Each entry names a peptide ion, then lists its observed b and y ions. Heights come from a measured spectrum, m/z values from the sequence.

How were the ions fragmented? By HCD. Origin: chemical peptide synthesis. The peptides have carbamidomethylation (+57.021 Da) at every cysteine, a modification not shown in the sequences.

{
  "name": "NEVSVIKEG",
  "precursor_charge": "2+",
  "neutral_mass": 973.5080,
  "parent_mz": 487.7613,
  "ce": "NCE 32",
  "mz": [205.082,244.093,333.177,343.161,430.193,446.261,545.329,632.361,731.430,860.472],
  "intensity": [3,100,73,32,4,38,12,57,28,2],
  "ion": ["y2","b2","y3","b3","b4","y4","y5","y6","y7","y8"]
}

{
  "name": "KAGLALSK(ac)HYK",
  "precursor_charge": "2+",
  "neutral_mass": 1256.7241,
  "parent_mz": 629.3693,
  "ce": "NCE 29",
  "mz": [147.113,200.139,257.161,310.176,370.245,441.282,447.235,474.785,501.293,529.803,554.366,556.317,565.322,617.341,704.373,811.504,817.457,888.494,948.562,1001.578,1058.599,1129.636],
  "intensity": [80,15,13,65,30,22,43,52,26,13,20,31,44,13,61,22,56,100,46,63,74,87],
  "ion": ["y1","b2","b3","y2","b4","b5","y3","b9²⁺","y8²⁺","y9²⁺","b6","b10²⁺","y10²⁺","y4","y5","b8","y6","y7","b9","y8","y9","y10"]
}

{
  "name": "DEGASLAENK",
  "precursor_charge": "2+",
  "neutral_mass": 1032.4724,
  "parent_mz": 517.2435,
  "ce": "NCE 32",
  "mz": [147.113,245.077,261.156,302.098,373.135,390.198,460.167,461.235,573.251,574.320,661.352,732.389,789.410],
  "intensity": [12,69,33,58,10,13,2,36,2,20,59,16,100],
  "ion": ["y1","b2","y2","b3","b4","y3","b5","y4","b6","y5","y6","y7","y8"]
}

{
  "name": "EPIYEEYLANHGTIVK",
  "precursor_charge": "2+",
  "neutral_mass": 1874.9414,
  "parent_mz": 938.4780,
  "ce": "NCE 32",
  "mz": [147.113,227.103,246.181,340.187,503.250,517.334,632.293,654.393,768.436,768.888,839.473,873.957,952.557,1115.621,1244.663,1373.706,1536.769,1649.853],
  "intensity": [41,27,32,12,14,46,10,48,34,32,100,8,75,72,79,82,77,12],
  "ion": ["y1","b2","y2","b3","b4","y5","b5","y6","y7","y13²⁺","y8","y15²⁺","y9","y10","y11","y12","y13","y14"]
}

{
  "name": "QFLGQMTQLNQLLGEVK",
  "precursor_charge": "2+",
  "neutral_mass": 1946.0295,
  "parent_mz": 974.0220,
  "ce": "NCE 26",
  "mz": [147.113,246.181,276.134,389.218,432.245,446.240,545.329,574.298,658.413,705.339,786.472,836.459,900.515,909.993,1013.599,1047.529,1141.658,1242.705,1373.746,1501.804,1558.826,1671.910],
  "intensity": [20,33,53,41,77,28,35,10,18,12,14,28,58,11,40,12,51,100,51,18,40,11],
  "ion": ["y1","y2","b2","b3","y4","b4","y5","b5","y6","b6","y7","y15²⁺","y8","y16²⁺","y9","b9","y10","y11","y12","y13","y14","y15"]
}

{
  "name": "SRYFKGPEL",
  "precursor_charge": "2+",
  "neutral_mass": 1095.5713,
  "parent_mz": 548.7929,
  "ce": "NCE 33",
  "mz": [132.102,244.140,261.145,358.197,370.198,407.204,415.219,418.724,483.246,505.277,543.314,554.272,682.367,690.382,739.389,836.441,853.445,965.484],
  "intensity": [5,16,4,31,5,9,19,24,55,2,13,39,100,5,48,2,10,4],
  "ion": ["y1","b2","y2","y3","b6²⁺","b3","y4","b7²⁺","b8²⁺","y8²⁺","y5","b4","b5","y6","b6","b7","y7","b8"]
}

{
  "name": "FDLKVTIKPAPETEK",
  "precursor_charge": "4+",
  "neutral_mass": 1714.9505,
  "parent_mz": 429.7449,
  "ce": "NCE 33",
  "mz": [147.113,263.103,276.155,302.153,376.187,377.203,386.198,404.245,447.598,450.245,485.292,504.282,506.246,521.818,523.635,557.337,603.298,606.845,670.893,674.336,704.398,771.388,817.482,899.483,1012.567,1113.615],
  "intensity": [57,30,12,27,7,56,28,4,7,15,7,3,18,5,7,33,100,19,11,16,12,93,7,10,3,3],
  "ion": ["y1","b2","y2","y5²⁺","b3","y3","y7²⁺","b11³⁺","y12³⁺","y8²⁺","y13³⁺","b4","y4","b9²⁺","y14³⁺","b10²⁺","y5","y11²⁺","y12²⁺","y6","b6","y7","b7","y8","y9","y10"]
}

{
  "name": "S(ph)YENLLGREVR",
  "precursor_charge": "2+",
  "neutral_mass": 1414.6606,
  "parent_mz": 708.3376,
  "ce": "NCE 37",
  "mz": [175.119,274.187,308.680,365.222,403.230,421.764,478.785,543.307,616.353,624.838,729.437,842.521,956.564],
  "intensity": [55,100,3,4,7,7,45,14,11,89,8,3,5],
  "ion": ["y1","y2","y5²⁺","y6²⁺","y3","y7²⁺","y8²⁺","y9²⁺","y5","y10²⁺","y6","y7","y8"]
}

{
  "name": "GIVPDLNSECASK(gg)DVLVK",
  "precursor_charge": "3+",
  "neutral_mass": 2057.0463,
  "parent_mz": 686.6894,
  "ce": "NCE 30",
  "mz": [147.113,171.113,246.181,270.181,359.265,408.253,451.769,458.334,487.287,567.303,573.361,675.340,732.362,788.904,815.499,846.417,894.943,902.531,944.478,973.568,1133.598,1262.641,1349.673,1463.716],
  "intensity": [13,43,13,18,10,1,4,9,1,4,8,4,7,12,6,9,100,11,9,9,11,5,6,5],
  "ion": ["y1","b2","y2","b3","y3","y6²⁺","y7²⁺","y4","y8²⁺","y9²⁺","y5","y11²⁺","y12²⁺","y13²⁺","y6","y14²⁺","y15²⁺","y7","y16²⁺","y8","y9","y10","y11","y12"]
}

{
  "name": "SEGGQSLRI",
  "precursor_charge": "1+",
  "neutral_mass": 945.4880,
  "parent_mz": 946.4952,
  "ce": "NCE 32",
  "mz": [217.082,274.103,288.203,331.125,401.287,459.183,488.319,546.215,659.299,673.399,730.421,815.401],
  "intensity": [9,3,9,6,9,11,4,12,6,3,100,38],
  "ion": ["b2","b3","y2","b4","y3","b5","y4","b6","b7","y6","y7","b8"]
}

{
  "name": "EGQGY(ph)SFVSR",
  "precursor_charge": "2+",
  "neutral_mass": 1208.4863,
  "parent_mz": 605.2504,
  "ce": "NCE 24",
  "mz": [175.119,187.071,262.151,315.130,361.219,372.151,448.189,508.288,512.218,540.729,595.320,615.181,838.349,895.371,948.350,1080.451],
  "intensity": [9,2,73,10,26,2,12,22,36,12,78,2,27,100,4,1],
  "ion": ["y1","b2","y2","b3","y3","b4","y7²⁺","y4","y8²⁺","y9²⁺","y5","b5","y6","y7","b8","y9"]
}

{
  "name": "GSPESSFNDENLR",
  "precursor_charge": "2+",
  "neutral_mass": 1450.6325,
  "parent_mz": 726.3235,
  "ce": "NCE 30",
  "mz": [145.061,175.119,242.114,288.203,371.156,402.246,531.289,646.315,654.297,697.813,760.358,907.427,994.459,1081.491,1210.533,1307.586],
  "intensity": [11,7,1,2,4,7,19,12,100,1,25,31,34,79,24,5],
  "ion": ["b2","y1","b3","y2","b4","y3","y4","y5","y11²⁺","y12²⁺","y6","y7","y8","y9","y10","y11"]
}

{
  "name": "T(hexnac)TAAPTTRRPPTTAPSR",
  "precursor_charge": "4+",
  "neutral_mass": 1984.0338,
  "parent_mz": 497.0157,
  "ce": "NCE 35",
  "mz": [175.119,359.204,365.198,413.725,430.241,479.936,491.775,503.615,527.294,531.289,560.976,580.307,632.336,719.400,729.389,754.918,790.437,813.926,826.442],
  "intensity": [22,3,3,8,4,12,4,11,29,3,23,100,3,19,4,8,27,4,32],
  "ion": ["y1","y3","y7²⁺","y8²⁺","y4","y13³⁺","y9²⁺","y14³⁺","y15³⁺","y5","y16³⁺","b9²⁺","y6","y13²⁺","y7","y14²⁺","y15²⁺","b14²⁺","y8"]
}